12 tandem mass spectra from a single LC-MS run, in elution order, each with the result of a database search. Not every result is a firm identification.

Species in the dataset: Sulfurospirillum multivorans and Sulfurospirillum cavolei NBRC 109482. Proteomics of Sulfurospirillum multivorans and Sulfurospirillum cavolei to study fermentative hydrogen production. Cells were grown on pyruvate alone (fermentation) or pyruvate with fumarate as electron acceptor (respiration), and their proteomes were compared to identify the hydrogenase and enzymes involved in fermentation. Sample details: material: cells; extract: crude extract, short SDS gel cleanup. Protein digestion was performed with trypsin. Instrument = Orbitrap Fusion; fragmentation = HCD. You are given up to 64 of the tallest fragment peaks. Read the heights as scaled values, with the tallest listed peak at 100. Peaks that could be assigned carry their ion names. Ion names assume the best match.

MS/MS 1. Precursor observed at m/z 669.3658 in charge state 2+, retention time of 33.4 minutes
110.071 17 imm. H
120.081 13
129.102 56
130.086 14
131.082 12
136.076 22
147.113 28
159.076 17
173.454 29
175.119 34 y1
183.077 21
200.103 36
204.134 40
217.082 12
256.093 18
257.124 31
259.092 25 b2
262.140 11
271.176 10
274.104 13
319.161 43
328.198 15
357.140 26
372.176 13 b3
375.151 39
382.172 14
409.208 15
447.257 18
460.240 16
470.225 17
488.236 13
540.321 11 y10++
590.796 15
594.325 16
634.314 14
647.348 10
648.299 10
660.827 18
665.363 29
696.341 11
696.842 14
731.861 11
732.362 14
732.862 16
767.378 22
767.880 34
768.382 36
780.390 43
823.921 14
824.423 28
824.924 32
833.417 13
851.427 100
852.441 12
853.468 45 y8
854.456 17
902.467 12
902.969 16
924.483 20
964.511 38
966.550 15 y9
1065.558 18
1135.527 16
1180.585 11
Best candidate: EELIGANHSIVR (25%)

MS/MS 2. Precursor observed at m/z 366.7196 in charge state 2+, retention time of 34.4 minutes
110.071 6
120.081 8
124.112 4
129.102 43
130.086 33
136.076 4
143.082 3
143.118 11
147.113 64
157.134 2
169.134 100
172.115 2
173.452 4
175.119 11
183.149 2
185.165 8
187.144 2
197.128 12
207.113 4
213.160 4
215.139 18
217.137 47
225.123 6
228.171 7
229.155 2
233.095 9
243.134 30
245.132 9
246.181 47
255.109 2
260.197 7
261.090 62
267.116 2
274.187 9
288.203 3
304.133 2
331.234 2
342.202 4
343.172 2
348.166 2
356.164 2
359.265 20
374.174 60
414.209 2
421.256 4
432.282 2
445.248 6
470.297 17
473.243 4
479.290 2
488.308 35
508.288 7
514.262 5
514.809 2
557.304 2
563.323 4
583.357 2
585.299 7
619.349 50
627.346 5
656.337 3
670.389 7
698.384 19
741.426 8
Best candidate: unknown

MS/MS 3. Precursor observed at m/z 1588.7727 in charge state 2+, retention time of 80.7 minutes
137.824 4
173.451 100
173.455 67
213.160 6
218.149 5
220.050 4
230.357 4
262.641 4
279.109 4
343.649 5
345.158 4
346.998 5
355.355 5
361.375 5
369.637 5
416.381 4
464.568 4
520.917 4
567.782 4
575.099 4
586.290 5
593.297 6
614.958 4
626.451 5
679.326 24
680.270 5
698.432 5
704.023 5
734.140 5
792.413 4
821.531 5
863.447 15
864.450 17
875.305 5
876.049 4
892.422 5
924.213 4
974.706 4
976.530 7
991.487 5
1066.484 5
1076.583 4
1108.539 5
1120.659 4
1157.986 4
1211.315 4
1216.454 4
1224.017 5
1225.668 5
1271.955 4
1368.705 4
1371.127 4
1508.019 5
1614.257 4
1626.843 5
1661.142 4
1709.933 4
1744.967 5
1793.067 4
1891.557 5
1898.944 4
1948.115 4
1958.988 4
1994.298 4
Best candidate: unidentified

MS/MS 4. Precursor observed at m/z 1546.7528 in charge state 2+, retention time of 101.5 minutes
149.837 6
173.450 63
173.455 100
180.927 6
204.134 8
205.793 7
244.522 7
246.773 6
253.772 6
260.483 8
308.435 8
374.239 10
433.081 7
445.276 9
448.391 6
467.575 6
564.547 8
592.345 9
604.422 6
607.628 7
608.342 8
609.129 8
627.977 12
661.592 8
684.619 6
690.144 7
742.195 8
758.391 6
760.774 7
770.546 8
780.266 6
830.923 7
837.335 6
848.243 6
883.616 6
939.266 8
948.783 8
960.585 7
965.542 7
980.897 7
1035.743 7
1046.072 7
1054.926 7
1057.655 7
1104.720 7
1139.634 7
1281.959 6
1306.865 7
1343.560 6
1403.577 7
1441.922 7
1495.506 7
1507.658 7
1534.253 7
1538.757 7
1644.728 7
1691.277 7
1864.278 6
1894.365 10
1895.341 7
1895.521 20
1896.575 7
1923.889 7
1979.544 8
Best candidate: none found

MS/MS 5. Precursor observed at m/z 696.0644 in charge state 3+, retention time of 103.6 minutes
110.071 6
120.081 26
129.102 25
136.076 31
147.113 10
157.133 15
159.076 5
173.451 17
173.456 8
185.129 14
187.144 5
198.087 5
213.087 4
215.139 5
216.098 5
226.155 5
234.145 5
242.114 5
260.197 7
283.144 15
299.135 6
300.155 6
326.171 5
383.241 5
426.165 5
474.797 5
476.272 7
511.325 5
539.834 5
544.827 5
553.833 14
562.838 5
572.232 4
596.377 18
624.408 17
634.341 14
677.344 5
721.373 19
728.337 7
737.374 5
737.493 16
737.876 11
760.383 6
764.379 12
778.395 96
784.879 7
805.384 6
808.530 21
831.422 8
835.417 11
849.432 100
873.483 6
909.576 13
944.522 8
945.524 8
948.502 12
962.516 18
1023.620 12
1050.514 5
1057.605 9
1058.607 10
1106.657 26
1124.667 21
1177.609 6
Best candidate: no peptide assigned

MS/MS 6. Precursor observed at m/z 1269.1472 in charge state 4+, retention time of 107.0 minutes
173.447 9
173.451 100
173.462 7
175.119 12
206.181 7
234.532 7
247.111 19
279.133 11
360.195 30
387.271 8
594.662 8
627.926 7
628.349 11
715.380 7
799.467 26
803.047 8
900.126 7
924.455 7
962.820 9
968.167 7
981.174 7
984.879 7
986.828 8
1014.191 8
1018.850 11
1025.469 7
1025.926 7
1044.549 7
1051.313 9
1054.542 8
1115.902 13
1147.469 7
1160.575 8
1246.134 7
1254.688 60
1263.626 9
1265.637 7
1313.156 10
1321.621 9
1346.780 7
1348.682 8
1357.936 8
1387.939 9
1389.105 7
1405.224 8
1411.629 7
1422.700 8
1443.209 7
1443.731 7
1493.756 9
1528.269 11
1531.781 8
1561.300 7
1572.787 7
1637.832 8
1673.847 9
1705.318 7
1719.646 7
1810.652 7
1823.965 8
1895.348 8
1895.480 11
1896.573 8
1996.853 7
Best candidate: unidentified

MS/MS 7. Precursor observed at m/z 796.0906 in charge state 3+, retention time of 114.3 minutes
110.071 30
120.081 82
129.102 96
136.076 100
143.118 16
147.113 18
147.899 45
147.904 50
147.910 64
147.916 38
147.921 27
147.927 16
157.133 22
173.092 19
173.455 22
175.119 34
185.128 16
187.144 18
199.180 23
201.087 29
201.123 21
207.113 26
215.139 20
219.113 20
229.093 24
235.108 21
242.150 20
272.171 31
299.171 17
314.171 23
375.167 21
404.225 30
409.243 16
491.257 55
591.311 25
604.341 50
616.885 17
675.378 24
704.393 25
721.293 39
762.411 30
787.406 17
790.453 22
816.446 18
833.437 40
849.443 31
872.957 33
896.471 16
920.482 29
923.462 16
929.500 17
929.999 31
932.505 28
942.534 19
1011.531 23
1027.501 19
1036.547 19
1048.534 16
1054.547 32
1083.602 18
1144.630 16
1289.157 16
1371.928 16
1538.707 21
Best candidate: unidentified

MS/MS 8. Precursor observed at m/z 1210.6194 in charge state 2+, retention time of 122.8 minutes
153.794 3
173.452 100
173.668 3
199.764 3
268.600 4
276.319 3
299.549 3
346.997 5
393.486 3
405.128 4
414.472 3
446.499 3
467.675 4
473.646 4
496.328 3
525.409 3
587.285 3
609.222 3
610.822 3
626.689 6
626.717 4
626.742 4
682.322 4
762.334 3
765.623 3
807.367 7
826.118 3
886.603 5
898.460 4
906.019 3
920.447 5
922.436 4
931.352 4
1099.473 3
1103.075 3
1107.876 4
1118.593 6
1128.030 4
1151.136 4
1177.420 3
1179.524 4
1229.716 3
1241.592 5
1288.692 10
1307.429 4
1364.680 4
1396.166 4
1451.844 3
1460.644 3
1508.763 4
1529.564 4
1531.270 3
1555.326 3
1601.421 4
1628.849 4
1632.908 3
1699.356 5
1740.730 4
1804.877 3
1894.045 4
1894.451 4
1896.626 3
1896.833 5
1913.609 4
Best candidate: unknown

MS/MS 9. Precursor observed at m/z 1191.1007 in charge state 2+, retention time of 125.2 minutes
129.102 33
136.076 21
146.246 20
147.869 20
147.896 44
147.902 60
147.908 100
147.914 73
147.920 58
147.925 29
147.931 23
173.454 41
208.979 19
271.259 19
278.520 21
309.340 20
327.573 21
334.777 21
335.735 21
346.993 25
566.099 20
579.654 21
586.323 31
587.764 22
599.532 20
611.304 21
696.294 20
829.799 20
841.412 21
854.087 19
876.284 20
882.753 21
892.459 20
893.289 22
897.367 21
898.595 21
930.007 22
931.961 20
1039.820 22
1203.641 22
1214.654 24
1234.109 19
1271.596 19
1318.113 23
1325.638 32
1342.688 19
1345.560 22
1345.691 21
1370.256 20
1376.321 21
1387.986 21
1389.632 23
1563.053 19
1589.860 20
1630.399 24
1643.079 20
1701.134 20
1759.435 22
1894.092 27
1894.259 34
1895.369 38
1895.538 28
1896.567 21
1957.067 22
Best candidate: no confident match

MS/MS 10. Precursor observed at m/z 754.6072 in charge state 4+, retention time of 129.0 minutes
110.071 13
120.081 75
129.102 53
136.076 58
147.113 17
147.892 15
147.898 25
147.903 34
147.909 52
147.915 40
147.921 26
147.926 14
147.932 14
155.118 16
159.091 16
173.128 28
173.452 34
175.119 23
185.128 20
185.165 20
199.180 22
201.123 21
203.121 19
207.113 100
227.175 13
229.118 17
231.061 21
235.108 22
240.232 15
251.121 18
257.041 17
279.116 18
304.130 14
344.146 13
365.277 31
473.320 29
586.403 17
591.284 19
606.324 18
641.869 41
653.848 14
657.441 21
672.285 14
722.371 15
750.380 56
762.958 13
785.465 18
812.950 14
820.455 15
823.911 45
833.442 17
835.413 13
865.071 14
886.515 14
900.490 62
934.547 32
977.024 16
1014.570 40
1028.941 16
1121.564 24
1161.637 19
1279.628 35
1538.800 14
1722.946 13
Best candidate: unknown

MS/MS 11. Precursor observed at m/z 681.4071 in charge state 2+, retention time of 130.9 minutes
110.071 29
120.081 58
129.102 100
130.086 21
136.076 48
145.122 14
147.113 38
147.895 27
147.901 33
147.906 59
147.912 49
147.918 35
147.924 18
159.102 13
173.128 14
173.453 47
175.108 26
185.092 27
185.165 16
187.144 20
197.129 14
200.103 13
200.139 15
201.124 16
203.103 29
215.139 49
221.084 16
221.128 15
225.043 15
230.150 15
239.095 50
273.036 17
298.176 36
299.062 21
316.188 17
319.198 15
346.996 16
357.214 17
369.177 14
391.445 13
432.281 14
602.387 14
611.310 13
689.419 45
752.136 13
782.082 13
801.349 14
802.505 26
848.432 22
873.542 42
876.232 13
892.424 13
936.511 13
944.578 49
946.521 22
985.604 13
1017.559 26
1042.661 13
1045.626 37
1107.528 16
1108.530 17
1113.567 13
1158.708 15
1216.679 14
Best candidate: unknown
Part of the spectrum fits: TTLTAAISAVLATK [z=2] - y1 147.11, b2 203.10, b3 316.19, y3 319.20, y4 432.28, y6 602.39, y7 689.42, y8 802.51, y9 873.54, y10 944.58, y11 1045.63, y12 1158.71

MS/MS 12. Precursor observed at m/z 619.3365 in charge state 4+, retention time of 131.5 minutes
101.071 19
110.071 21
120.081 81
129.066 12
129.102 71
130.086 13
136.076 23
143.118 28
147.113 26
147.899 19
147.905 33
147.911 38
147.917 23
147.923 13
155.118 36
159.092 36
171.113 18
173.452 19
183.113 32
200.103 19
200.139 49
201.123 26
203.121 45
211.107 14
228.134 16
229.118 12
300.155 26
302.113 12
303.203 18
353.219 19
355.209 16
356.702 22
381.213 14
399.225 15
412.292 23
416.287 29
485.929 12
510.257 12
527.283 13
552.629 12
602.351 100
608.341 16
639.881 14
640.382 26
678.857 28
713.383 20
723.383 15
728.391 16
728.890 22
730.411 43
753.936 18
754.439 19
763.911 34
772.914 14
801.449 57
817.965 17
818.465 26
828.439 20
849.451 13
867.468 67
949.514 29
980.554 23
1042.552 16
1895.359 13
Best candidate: no reliable match